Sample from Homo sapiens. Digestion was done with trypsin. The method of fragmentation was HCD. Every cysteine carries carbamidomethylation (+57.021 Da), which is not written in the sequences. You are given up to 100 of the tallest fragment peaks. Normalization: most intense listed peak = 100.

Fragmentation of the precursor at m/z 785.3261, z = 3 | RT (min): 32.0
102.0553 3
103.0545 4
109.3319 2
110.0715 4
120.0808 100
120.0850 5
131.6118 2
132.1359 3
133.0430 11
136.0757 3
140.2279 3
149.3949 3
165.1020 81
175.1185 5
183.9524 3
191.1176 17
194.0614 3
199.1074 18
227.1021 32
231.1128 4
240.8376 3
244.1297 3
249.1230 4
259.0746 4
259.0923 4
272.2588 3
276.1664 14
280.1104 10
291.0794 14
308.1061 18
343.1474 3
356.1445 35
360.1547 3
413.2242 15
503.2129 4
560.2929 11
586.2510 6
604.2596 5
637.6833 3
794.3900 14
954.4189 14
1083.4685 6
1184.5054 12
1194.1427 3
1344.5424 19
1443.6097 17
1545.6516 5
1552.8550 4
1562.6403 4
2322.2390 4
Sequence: FCPEEFTVCTECSFFHTR, 0.99
Modifications: only the fixed ones | Elemental formula: C103H144N26O32S3 | Mass error: -1.6 ppm | Matched intensity: 67% | Bonds covered: 11 of 17 | Protein: Klotho (KL, Q9UEF7) | Location: 962-979 | Order taken from the database: F1-C2, P3-T7, S13-F14
Fragment matches: y1 = 175.1185, y2 = 276.1664, y3 = 413.2242, y4 = 560.2929, y6 = 794.3900, y7 = 954.4189, y8 = 1083.4685, y9 = 1184.5054, y10 = 1344.5424, y11 = 1443.6097, b2 = 308.1061, a2 = 280.1104, PE-CO internal = 199.1074, PE internal = 227.1021, FT-H2O internal = 231.1128, FT internal = 249.1230, EE internal = 259.0923, PEE internal = 356.1445, PEEF internal = 503.2129, PEEFT internal = 604.2596, imm E = 102.0553, imm H = 110.0715, imm F = 120.0808, imm C(cam) = 133.0430